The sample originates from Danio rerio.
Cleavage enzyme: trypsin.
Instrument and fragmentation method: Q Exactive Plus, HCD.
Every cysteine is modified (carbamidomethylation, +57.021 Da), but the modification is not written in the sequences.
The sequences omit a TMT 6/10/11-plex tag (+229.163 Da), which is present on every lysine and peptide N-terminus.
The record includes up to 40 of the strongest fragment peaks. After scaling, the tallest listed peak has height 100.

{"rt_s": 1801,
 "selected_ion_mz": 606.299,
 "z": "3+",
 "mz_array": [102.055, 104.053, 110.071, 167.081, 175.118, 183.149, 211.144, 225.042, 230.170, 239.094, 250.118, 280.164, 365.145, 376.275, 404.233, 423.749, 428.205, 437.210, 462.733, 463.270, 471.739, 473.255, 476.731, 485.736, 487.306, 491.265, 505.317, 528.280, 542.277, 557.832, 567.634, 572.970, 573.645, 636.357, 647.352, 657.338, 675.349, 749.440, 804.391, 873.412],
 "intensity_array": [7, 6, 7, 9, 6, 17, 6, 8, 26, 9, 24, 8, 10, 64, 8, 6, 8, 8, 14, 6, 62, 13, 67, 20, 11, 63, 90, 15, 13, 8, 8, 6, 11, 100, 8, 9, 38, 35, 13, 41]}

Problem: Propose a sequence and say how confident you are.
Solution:
1. SSSPSES[Phospho]PLMEK, probability 99%

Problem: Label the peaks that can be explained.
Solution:
376.275	y1
505.317	y2
636.357	y3
749.440	y4
423.749	y5++
404.233	b2
491.265	b3
675.349	b5
804.391	b6
487.306	y2-H2O
473.255	b3-H2O
657.338	b5-H2O
873.412	b7-H3PO4
463.270	a3
647.352	a5
183.149	int PL-CO
211.144	int PL
102.055	Imm-E
104.053	Imm-M
230.170	whole tag

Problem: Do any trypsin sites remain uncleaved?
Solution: None were missed.

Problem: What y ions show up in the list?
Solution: y1, y2, y3, y4 and y5.

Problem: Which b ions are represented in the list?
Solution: b2, b3, b5 and b6.